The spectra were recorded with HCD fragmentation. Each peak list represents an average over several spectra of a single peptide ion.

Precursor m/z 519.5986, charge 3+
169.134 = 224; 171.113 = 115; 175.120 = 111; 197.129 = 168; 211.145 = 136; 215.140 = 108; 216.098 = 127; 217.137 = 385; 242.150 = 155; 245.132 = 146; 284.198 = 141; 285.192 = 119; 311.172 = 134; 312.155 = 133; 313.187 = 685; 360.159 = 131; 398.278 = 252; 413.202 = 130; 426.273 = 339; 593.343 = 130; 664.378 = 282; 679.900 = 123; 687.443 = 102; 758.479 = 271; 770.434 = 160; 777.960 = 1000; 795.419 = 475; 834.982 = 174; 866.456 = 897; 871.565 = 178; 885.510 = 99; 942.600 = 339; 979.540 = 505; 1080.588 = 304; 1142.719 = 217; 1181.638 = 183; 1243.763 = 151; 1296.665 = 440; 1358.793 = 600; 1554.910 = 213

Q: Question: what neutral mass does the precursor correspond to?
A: M = (m/z − 1.00728) × 3 = 1555.774 Da.

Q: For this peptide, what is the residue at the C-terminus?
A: R = arginine.

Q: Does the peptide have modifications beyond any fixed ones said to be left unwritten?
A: Yes. Modification(s): oxidation on M1.

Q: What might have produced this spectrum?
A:
- M[Oxidation]LDTTLAMATVAFR (0.99)

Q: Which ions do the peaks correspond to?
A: y1 = 175.12, b2-CH4SO = 197.13, b3-CH4SO = 312.16, b4-CH4SO = 413.20, y5 = 593.34, y6 = 664.38, y7 = 795.42, y8 = 866.46, y9 = 979.54, y10 = 1080.59, y11 = 1181.64, y12 = 1296.67

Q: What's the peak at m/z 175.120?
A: It is y1 at m/z 175.120: the last residue (R), charge 1+.